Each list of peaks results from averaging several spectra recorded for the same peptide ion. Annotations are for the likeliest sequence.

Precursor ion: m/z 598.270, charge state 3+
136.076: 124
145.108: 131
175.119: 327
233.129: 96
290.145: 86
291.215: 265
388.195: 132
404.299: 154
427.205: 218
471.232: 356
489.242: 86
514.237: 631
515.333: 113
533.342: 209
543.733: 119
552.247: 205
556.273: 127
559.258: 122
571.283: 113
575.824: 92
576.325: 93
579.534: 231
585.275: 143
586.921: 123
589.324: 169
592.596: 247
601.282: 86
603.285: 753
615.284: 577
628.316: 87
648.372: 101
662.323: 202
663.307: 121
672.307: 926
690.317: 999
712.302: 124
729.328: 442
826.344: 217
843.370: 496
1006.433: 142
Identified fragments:
136.08,Y immonium
145.11,intact tag
175.12,y1
290.15,y2
388.20,b2
427.21,y3
471.23,b3-H2O
489.24,b3
514.24,y4
543.73,y9-NH3++
552.25,y9++
585.28,b4-H2O
592.60,prec-NH3+++
603.29,b4
615.28,y5
662.32,a5
672.31,b5-H2O
690.32,b5
712.30,y6-NH3
729.33,y6
826.34,y7-NH3
843.37,y7
1006.43,y8
Putative peptide: (+144.10)-ENTNSPYNNTSHDR (confidence 0.99)
Modifications: an iTRAQ 4-plex tag on the N-terminus
Calculated monoisotopic mass: 1791.7894 Da
Explained intensity: 77%
Residues the ladder does not order: E1-N2

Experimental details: The sample was taken from Plasmodium falciparum. MS/MS fragmentation: HCD.